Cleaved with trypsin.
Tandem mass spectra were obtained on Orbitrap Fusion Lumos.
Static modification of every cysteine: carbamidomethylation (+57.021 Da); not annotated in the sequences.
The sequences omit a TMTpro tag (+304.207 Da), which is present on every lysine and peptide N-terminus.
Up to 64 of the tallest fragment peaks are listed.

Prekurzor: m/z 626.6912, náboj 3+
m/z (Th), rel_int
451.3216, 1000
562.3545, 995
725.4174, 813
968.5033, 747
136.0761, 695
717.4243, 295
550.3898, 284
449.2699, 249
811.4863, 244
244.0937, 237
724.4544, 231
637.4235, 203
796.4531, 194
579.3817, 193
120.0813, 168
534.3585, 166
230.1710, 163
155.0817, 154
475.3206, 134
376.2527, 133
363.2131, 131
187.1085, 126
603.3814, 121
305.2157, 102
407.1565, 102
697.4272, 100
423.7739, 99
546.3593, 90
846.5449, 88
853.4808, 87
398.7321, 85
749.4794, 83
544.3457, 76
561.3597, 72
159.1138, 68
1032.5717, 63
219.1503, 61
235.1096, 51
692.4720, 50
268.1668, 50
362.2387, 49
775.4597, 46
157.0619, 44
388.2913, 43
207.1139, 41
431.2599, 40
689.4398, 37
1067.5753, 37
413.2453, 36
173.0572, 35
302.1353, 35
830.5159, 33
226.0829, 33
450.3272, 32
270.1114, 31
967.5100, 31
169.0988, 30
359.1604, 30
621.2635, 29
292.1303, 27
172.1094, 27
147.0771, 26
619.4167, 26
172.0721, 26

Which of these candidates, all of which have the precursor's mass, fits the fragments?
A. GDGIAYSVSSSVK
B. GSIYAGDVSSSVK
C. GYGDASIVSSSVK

The peptide is GSIYAGDVSSSVK (B). Count the b and y ions that match: 8 for A, 13 for B and 8 for C.

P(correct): 99%
Peak labels: y1 +K = 451.32 | y2 +V = 550.39 | y3 +S = 637.42 | y4 +S = 724.45 | y5 +S = 811.49 | b1 +G = 362.24 | b2 +S = 449.27 | b3 +I = 562.35 | b4 +Y = 725.42 | b5 +A = 796.45 | b6 +G = 853.48 | b7 +D = 968.50 | b8 +V = 1067.58 | y3-H2O = 619.42 | b2-H2O = 431.26 | b3-H2O = 544.35 | a3 = 534.36 | a4 = 697.43 | VS-CO internal = 159.11 | VS-H2O internal = 169.10 | GD internal = 173.06 | VS internal = 187.11 | YA-CO internal = 207.11 | YA internal = 235.11 | AGD internal = 244.09 | YAG internal = 292.13 | DVS internal = 302.14 | GDVS internal = 359.16 | YAGD internal = 407.16 | immonium Y = 136.08 | whole tag = 305.22